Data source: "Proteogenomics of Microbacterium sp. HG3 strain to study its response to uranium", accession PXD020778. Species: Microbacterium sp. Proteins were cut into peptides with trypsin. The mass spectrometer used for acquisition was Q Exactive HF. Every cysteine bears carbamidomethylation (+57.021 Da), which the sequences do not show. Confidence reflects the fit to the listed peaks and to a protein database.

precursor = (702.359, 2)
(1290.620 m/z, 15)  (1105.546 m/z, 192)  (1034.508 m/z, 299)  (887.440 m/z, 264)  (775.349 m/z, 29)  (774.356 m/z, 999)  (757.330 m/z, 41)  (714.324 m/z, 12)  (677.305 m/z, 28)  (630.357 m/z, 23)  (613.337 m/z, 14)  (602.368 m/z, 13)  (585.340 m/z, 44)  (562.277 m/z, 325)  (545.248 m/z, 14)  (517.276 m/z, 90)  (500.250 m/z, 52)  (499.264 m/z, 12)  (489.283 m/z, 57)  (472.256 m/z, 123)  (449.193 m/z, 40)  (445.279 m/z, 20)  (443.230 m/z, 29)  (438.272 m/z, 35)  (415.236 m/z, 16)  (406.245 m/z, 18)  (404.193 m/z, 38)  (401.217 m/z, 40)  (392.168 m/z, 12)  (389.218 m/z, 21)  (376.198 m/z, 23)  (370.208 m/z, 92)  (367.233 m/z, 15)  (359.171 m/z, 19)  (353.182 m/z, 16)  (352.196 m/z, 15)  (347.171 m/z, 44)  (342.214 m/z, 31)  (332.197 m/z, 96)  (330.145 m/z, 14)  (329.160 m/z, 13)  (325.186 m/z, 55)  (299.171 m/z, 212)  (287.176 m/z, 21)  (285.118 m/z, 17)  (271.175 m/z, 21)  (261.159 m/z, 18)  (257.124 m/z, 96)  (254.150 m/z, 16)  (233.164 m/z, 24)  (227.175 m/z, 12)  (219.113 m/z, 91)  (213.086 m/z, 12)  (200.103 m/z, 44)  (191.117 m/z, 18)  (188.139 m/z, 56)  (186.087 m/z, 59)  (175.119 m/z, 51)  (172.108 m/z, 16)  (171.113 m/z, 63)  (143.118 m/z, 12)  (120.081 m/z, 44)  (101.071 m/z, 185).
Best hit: LGQAFIPDLGGCR, high
Intensity explained: 85%; Neutral mass: 1402.703 Da; Order taken from the database: G11-C12
Identified fragments: imm(Q) 101.07, imm(F) 120.08, a2 143.12, b2 171.11, internal QA-CO 172.11, y1 175.12, internal GQ 186.09, internal AF-CO 191.12, internal QA 200.10, internal PD 213.09, internal AF 219.11, internal FI-CO 233.16, internal GQA 257.12, internal FI 261.16, a3 271.18, b3 299.17, internal AFI 332.20, a4 342.21, internal QAF 347.17, b4-H2O 352.20, b4-NH3 353.18, b4 370.21, y3 392.17, internal GQAF 404.19, y4 449.19, a5 489.28, b5-H2O 499.26, b5-NH3 500.25, b5 517.28, y5-NH3 545.25, y5 562.28, a6 602.37, b6-NH3 613.34, b6 630.36, y6 677.31, y7-NH3 757.33, y7 774.36, y8 887.44, y9 1034.51, y10 1105.55, y12 1290.62